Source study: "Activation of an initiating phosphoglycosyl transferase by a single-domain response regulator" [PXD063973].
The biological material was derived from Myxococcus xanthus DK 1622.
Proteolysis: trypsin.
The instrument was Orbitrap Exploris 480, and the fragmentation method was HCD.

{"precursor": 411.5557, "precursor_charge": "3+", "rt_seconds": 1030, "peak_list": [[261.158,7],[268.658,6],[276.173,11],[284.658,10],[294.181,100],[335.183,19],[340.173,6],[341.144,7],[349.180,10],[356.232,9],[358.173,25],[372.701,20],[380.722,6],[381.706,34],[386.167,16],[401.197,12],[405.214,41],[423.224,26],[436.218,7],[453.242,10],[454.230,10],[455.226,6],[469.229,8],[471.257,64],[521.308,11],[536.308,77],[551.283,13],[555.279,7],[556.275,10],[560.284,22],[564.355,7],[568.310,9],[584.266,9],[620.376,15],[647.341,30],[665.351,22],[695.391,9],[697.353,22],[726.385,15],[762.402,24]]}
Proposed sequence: LKNDPELEFK, probability 99%
Mods: none
Calculated monoisotopic mass: 1231.6449 Da
Precursor error: +0.3 ppm
Explained intensity: 80%
Source protein: NADH-quinone oxidoreductase subunit C (nuoC, Q1D8S6)
Residues: 23-32
Observed mass: 1231.645 Da
Cleavage: one end was not made by the enzyme
Order not shown by the fragments: K2-N3, F9-K10
Peak annotations: 294.18 is y2; 423.22 is y3; 536.31 is y4; 268.66 is y4^2; 665.35 is y5; 762.40 is y6; 381.71 is y6^2; 560.28 is y9^2; 356.23 is b3; 471.26 is b4; 568.31 is b5; 284.66 is b5^2; 697.35 is b6; 349.18 is b6^2; 276.17 is y2-H2O; 405.21 is y3-H2O; 647.34 is y5-H2O; 372.70 is y6-H2O^2; 453.24 is b4-H2O; 454.23 is b4-NH3; 551.28 is b5-NH3; 340.17 is b6-H2O^2; 358.17 is internal KND; 455.23 is internal KNDP; 469.23 is internal PELE